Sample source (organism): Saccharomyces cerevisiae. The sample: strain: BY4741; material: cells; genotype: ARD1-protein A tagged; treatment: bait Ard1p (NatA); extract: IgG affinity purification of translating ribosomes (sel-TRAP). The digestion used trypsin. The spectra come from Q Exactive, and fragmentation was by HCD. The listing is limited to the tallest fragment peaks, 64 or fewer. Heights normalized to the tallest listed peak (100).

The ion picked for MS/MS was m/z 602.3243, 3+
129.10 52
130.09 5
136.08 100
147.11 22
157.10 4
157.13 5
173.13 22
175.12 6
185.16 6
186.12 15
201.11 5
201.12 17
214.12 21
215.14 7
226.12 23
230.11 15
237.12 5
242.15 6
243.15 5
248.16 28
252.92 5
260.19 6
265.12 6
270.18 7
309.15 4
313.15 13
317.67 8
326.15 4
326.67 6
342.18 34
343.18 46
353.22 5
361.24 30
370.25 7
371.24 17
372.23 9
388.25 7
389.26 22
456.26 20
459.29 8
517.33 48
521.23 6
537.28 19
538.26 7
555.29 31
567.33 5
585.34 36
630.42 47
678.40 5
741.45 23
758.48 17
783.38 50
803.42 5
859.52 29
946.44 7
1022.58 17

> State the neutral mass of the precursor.
First m/z − 1.00728, then × 3: 1803.951 Da.

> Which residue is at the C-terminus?
Lysine (K)

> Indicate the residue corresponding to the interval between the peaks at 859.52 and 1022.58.
Delta = 163.06; match: tyrosine (Y) (residue mass 163.06).

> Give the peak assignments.
147.11 is y1 +K; 248.16 is y2 +T; 361.24 is y3 +L; 517.33 is y5 +GV; 630.42 is y6 +L; 758.48 is y7 +Q; 859.52 is y8 +T; 1022.58 is y9 +Y; 243.15 is b2 +KN; 555.29 is b5 +PQS; 326.67 is b6 2+ +P; 783.38 is b7 +M; 946.44 is b8 +Y; 129.10 is y1-H2O; 130.09 is y1-NH3; 741.45 is y7-NH3; 226.12 is b2-NH3; 537.28 is b5-H2O; 538.26 is b5-NH3; 317.67 is b6-H2O 2+; 157.10 is internal-GV; 215.14 is internal-LT; 230.11 is internal-TQ; 237.12 is internal-YT-CO; 242.15 is internal-QL; 265.12 is internal-YT; 270.18 is internal-LGV; 313.15 is internal-PQS; 136.08 is immonium Y

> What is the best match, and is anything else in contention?
1) KNPQSPMYTQLGVLTK	near certain, 99%

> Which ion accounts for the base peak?
m/z 136.08 is identified as immonium Y, representing the immonium ion of tyrosine.

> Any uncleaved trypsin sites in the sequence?
Missed after K1; count 1.

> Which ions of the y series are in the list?
y1, y2, y3, y5, y6, y7, y8 and y9.

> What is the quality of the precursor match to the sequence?
Calculated m/z 602.3257 implies an error of -2.3 ppm.